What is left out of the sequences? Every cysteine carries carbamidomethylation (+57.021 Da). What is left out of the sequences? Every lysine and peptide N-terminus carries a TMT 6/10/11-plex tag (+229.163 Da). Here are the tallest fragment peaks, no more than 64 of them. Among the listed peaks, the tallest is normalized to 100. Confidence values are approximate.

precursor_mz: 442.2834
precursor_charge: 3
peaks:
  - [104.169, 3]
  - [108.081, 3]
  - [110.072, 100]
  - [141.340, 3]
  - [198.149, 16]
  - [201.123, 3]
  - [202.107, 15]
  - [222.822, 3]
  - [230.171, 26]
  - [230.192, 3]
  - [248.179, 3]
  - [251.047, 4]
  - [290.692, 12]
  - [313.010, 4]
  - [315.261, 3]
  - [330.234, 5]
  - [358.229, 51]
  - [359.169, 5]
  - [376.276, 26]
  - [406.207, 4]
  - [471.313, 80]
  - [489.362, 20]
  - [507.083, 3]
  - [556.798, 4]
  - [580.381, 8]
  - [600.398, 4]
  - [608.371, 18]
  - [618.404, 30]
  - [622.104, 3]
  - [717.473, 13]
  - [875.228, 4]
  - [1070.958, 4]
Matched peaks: y1 (376.276); y2 (489.362); y3 (618.404); y4 (717.473); b1 (358.229); b2 (471.313); b3 (608.371); y3-18 (600.398); a1 (330.234); a3 (580.381); H immonium (110.072); whole tag (230.171)
Best match: QLHVELK (99%)
Chemical formula: C55[13C]8H107N13[15N]2O15; Theoretical neutral mass: 1323.8280 Da; Error: +0.3 ppm; Matched intensity: 79%; Bond coverage: 6 of 6; Protein: Serine/threonine-protein kinase N3 (PKN3, Q6P5Z2); Protein positions: 113-119; Neutral mass: 1323.828 Da; Order taken from the database: none

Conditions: The sample was obtained from Homo sapiens. Kinobeads competition pull-down with PARP inhibitors (olaparib, talazoparib, niraparib) in a lysate mix of human cell lines and placenta, in a 9-point dose-response with TMT quantification. The aim is to find kinase off-targets of each inhibitor. Sample details: material: lysate mix of HEK293, K-562, HepG2 cells and placenta; method: kinobeads pull-down, TMT labelled. The peptides come from proteins digested with trypsin.